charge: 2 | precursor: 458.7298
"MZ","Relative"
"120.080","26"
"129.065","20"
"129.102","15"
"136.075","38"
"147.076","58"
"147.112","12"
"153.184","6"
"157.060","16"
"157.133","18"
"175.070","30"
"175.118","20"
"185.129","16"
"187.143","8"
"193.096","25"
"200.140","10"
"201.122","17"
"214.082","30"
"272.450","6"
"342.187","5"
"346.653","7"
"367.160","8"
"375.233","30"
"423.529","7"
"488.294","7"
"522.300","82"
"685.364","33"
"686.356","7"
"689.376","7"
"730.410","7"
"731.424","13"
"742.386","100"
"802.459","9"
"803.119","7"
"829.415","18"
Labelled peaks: 175.118 -> y1 +R | 375.233 -> y3 +SL | 522.300 -> y4 +F | 685.364 -> y5 +Y | 742.386 -> y6 +G | 829.415 -> y7 +S | 175.070 -> b2 +SS | 157.060 -> b2-H2O | 214.082 -> b3-H2O | 147.076 -> a2 | 201.122 -> SL internal | 120.080 -> immonium F | 136.075 -> immonium Y
Putative IDs:
* SSGYFSLR [99%]
PTMs: none; Monoisotopic mass: 915.4450 Da; Mass error: +0.0 ppm; Residues the ladder does not order: S6-L7

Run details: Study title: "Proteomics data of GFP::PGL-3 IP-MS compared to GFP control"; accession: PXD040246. The sample was obtained from Caenorhabditis elegans. Sample details: material: embryos; treatment: heat stress (26 °C); extract: GFP-Trap immunoprecipitation. The sample was digested using trypsin. Peptides were fragmented with HCD and the spectra were recorded on Orbitrap Exploris 480.